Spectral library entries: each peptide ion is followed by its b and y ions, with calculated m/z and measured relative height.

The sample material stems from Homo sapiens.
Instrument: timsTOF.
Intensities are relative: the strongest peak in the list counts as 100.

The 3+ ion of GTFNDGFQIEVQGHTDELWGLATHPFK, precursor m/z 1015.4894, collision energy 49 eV
391.2340 (74) [y3] 528.2929 (100) [y4]
535.2147 (77) [b5] 870.4832 (32) [y8]
1033.0105 (74) [y18^2] 1056.5625 (96) [y9]
1089.5526 (53) [y19^2] 1109.4899 (25) [b10]
1153.5818 (92) [y20^2] 1255.6268 (39) [y22^2]
1313.1403 (65) [y23^2] 1413.7162 (11) [y12]

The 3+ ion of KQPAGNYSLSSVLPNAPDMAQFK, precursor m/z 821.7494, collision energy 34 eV
493.2769 (27) [y4] 559.7686 (100) [y10^2]
567.2829 (36) [b11^2] 616.3106 (23) [y11^2]
616.8171 (28) [b12^2] 673.3591 (26) [b13^2]
739.3444 (20) [y6] 759.3784 (18) [b7]
814.4255 (26) [b16^2] 836.3971 (29) [y7]
846.4105 (15) [b8] 907.4342 (25) [y8]
959.4945 (27) [b9] 1021.4772 (9) [y9]
1021.5042 (22) [b20^2] 1055.5173 (15) [y20^2]
1085.5334 (17) [b21^2] 1118.5299 (66) [y10]
1168.0730 (19) [y22^2] 1231.6140 (24) [y11]
1232.6270 (39) [b12] 1345.7111 (15) [b13]

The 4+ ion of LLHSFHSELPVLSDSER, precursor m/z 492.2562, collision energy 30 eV
391.1936 (48) [y3] 411.7165 (100) [b7^2]
476.2378 (34) [b8^2] 532.7798 (75) [b9^2]
581.3062 (35) [b10^2] 593.2526 (53) [y5]
706.3366 (45) [y6] 735.3937 (54) [b6]